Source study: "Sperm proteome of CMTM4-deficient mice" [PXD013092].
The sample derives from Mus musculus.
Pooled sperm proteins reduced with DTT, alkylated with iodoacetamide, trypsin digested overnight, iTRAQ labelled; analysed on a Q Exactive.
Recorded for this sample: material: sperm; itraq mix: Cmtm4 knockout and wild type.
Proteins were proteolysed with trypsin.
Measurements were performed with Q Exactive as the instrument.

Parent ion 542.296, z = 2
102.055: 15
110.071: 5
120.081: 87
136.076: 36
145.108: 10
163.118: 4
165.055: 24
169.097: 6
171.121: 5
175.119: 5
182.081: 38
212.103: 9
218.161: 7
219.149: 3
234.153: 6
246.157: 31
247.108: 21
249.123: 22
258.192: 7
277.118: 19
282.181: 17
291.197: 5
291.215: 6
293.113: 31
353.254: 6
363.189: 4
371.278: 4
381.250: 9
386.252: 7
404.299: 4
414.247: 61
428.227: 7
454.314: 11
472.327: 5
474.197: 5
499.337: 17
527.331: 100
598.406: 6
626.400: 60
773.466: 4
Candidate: [iTRAQ4plex]-TPALVFEY (secure, 99%)
Elemental formula: C50[13C]3H78N9[15N]O14
Calculated monoisotopic mass: 1082.5770 Da
Species: Mus musculus
Observed mass: 1082.577 Da
Peptide ends: one end was not made by the enzyme
Order taken from the database: P2-A3
Peak labels:
102.055: 15 [imm. E]
110.071: 5 [?]
120.081: 87 [imm. F]
136.076: 36 [imm. Y]
145.108: 10 [intact tag]
163.118: 4 [?]
165.055: 24 [?]
169.097: 6 [internal PA]
171.121: 5 [?]
175.119: 5 [?]
182.081: 38 [y1]
212.103: 9 [?]
218.161: 7 [a1]
219.149: 3 [?]
234.153: 6 [?]
246.157: 31 [b1]
247.108: 21 [?]
249.123: 22 [internal FE-28]
258.192: 7 [?]
277.118: 19 [internal FE]
282.181: 17 [internal PAL]
291.197: 5 [?]
291.215: 6 [?]
293.113: 31 [y2-18]
353.254: 6 [?]
363.189: 4 [?]
371.278: 4 [?]
381.250: 9 [internal PALV]
386.252: 7 [a3]
404.299: 4 [?]
414.247: 61 [b3]
428.227: 7 [?]
454.314: 11 [?]
472.327: 5 [?]
474.197: 5 [?]
499.337: 17 [a4]
527.331: 100 [b4]
598.406: 6 [a5]
626.400: 60 [b5]
773.466: 4 [b6]